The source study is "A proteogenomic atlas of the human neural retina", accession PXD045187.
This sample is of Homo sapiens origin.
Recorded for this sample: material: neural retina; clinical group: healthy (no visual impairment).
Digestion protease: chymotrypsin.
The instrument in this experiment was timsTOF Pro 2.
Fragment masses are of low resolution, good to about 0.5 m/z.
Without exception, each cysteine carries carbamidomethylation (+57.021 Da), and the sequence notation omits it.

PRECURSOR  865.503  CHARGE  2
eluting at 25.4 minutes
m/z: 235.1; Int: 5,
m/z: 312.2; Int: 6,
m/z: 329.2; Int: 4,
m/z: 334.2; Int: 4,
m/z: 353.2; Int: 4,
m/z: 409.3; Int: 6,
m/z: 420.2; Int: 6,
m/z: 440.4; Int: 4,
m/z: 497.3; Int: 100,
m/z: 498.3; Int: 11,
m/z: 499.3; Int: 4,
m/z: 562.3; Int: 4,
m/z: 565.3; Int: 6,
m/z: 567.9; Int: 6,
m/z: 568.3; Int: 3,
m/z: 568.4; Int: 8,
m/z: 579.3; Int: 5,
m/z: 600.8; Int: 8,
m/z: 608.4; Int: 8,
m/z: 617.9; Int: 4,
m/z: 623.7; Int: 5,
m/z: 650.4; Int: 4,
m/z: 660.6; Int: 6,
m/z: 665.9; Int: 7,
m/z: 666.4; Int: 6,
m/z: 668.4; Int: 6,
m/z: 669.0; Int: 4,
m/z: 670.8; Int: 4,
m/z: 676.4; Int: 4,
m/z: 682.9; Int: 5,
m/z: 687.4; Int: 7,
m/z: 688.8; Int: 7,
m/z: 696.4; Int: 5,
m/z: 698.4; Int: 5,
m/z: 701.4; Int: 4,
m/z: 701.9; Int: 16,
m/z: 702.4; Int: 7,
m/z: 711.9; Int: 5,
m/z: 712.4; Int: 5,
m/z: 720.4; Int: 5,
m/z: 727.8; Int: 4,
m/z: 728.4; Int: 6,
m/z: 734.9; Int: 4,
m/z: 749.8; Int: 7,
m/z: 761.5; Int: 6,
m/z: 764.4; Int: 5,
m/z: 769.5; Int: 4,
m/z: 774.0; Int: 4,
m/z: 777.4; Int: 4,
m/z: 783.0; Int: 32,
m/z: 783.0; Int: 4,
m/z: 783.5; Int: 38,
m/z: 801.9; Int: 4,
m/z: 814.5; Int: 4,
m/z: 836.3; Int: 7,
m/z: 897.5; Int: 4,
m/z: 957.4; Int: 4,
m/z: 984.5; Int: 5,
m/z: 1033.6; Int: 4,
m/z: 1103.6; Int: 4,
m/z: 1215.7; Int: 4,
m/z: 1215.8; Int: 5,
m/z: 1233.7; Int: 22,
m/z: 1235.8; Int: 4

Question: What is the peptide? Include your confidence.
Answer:
- LGKKVTHAVVTVPAYF, confident

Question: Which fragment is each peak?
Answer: y2 +YF = 329.2, y4 +PA = 497.3, y10 = 1103.6, b7 = 764.4, b10 +AVV = 1033.6, b12 +TV = 1233.7, b15^2 +PAY = 783.0, b4-H2O = 409.3, b12-H2O = 1215.8, y4 M+1 = 498.3

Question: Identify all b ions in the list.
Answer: b7, b10, b12 and b15.

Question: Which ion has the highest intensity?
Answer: You are looking at y4 at m/z 497.3, which corresponds to the last 4 residues (PAYF), charge 1+.